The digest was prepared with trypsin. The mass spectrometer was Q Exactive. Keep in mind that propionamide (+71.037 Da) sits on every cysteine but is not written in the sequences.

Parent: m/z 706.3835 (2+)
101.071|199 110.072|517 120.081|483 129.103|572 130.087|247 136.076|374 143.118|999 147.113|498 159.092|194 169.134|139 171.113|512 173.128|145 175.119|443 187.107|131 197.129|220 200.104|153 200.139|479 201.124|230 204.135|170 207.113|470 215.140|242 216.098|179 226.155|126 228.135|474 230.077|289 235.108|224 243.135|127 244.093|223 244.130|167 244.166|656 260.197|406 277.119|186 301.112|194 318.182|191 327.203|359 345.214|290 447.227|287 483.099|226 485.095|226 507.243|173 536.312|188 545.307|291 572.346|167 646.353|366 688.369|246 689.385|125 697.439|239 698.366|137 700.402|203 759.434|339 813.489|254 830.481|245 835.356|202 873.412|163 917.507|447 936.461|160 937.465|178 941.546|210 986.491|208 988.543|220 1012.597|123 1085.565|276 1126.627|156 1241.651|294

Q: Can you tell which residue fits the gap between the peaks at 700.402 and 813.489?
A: Observed 113.087, residue mass 113.084, matched to leucine or isoleucine (L/I).

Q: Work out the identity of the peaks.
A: 101.071 -> Imm-Q, 129.103 -> y1-H2O, 130.087 -> y1-NH3, 143.118 -> a2, 147.113 -> y1, 171.113 -> b2, 226.155 -> y2-H2O, 230.077 -> DGG internal, 244.166 -> y2, 327.203 -> y3-H2O, 345.214 -> y3, 572.346 -> y5, 700.402 -> y6, 813.489 -> y7, 936.461 -> b10-H2O, 937.465 -> b10-H2O isotope, 941.546 -> y8, 1012.597 -> y9, 1126.627 -> y11, 1241.651 -> y12

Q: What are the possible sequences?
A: AVDGGAQLQNLTPK - 0.99

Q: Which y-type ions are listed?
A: y1, y2, y3, y5, y6, y7, y8, y9, y11 and y12.

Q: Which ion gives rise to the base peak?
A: Peak m/z 143.118 -> a2: the first 2 residues (AV), charge 1+, minus CO.